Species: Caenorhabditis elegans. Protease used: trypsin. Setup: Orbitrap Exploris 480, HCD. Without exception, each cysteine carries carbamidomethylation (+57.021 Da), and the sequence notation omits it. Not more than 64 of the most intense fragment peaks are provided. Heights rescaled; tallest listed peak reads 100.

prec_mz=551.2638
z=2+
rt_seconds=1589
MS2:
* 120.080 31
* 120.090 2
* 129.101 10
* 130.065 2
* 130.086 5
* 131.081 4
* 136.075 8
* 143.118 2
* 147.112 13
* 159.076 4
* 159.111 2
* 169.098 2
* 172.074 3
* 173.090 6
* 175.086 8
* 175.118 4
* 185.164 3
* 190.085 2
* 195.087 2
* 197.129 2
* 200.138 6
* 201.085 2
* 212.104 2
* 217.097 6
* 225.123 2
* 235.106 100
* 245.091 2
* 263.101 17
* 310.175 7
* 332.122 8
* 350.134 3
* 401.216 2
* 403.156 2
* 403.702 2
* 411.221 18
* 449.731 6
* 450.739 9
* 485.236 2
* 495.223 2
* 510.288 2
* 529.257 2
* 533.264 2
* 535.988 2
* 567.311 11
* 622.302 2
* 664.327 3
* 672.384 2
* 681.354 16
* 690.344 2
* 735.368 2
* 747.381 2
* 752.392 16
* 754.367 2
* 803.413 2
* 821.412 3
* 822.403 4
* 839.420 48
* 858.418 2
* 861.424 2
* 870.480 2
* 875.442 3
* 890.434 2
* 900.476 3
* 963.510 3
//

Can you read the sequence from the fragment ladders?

The precursor is at m/z 551.2638, its charge is 2+, and its neutral mass is 1100.513 Da.

y-ion series, C-terminus onward, starting at 19.018 (water plus a proton):
y1 147.112: +128.094 = K
y2 310.175: +163.063 = Y
y3 411.221: +101.046 = T
y4 510.288: +99.067 = V
y5 567.311: +57.023 = G
y6 681.354: +114.043 = N
y7 752.392: +71.038 = A
y8 839.420: +87.028 = S
MH+ - last y ion: 262.10 = a gap consistent with D + F, or M + M

b ions: N-terminus first, starting mass one proton (1.007):
b2 263.101: +262.094 = a gap consistent with D + F, or M + M
b3 350.134: +87.033 = S

The steps fix <262.094>SANGVTYK, where a mass stands for residues that they leave open.

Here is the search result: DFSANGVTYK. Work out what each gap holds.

- DF: calculated 262.095, observed 262.094
The whole peptide comes to 1100.514 Da, against 1100.513 measured.

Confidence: 99%
Assigned peaks: 235.106 [a2], 839.420 [y8], 120.080 [immonium F], 411.221 [y3], 263.101 [b2], 752.392 [y7], 681.354 [y6], 147.112 [y1], 567.311 [y5], 129.101 [y1-H2O], 136.075 [immonium Y], 332.122 [b3-H2O], 310.175 [y2], 130.086 [y1-NH3], 131.081 [int SA-CO], 822.403 [y8-NH3], 159.076 [int SA], 350.134 [b3], 664.327 [y6-NH3], 821.412 [y8-H2O], 510.288 [y4], 485.236 [y9-NH3^2+], 403.156 [b4-H2O], 245.091 [b2-H2O], 735.368 [y7-NH3]